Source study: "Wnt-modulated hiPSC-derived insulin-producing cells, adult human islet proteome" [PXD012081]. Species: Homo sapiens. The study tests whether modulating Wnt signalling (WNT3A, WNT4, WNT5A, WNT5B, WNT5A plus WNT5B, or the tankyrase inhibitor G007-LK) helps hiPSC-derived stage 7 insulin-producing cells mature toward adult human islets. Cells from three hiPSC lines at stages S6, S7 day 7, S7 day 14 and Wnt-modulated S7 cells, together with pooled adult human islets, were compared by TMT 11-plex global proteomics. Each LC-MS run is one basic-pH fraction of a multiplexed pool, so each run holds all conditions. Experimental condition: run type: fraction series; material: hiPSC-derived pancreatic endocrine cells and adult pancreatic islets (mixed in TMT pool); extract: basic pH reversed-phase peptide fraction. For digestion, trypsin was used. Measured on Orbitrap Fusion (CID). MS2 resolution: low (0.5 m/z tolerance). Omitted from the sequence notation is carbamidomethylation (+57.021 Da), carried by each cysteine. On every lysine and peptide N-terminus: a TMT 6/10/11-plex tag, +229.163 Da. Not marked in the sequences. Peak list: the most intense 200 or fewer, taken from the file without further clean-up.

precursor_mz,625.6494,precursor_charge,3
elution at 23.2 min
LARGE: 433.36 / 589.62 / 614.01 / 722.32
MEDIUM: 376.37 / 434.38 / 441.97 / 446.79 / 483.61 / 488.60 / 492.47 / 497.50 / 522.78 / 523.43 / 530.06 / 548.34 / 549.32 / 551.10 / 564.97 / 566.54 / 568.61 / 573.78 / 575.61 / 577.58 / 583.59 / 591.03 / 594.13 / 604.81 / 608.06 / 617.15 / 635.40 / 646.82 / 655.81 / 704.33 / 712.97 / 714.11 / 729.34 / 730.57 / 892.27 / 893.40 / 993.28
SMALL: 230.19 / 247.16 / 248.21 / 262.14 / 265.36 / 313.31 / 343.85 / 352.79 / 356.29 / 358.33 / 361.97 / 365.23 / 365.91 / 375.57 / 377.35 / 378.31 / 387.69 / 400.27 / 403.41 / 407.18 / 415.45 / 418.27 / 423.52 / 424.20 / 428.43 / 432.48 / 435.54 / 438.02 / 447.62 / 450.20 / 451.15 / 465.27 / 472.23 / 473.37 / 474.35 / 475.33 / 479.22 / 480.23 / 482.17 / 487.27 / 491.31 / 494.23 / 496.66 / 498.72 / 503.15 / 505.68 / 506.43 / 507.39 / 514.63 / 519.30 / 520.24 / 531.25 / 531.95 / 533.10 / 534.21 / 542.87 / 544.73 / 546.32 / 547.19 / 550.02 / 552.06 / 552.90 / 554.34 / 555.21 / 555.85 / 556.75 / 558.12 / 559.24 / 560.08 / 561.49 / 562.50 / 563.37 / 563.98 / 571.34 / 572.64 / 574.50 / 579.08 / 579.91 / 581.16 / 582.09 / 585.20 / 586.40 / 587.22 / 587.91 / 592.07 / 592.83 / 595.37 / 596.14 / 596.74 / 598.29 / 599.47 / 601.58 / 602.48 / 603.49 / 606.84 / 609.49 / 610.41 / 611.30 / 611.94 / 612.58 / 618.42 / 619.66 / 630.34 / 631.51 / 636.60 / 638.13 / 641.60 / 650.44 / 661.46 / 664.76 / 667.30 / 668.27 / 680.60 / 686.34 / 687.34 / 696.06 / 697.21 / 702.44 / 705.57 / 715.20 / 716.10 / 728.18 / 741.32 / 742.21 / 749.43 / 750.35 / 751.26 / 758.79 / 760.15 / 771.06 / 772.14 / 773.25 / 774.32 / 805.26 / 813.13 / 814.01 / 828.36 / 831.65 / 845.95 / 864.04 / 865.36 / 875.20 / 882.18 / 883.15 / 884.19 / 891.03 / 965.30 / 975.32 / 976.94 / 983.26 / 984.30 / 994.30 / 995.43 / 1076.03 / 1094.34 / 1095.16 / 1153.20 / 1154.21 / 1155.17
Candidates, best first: {"QNGTVYTCSSDGK": "99%"}
Formula: C72[13C]8H129N19[15N]2O28S
Calculated mass: 1873.9246 Da
Precursor mass error: +1.0 ppm
Intensity explained: 34%
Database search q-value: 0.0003
Identified fragments:
  376.37 y1
  377.35 y1 13C
  433.36 y2
  434.38 y2 13C
  441.97 y6++
  446.79 b6++
  472.23 b2
  492.47 y7++
  497.50 b7++
  548.34 y3
  549.32 y3 13C
  564.97 y8-H2O++
  573.78 y8++
  577.58 b8++
  630.34 b4
  631.51 b4 13C
  635.40 y4
  664.76 b10++ or y10-H2O++
  704.33 y5-H2O
  712.97 b11-H2O++
  722.32 y5
  729.34 b5
  750.35 b12++ or y12-H2O++
  892.27 b6
  893.40 b6 13C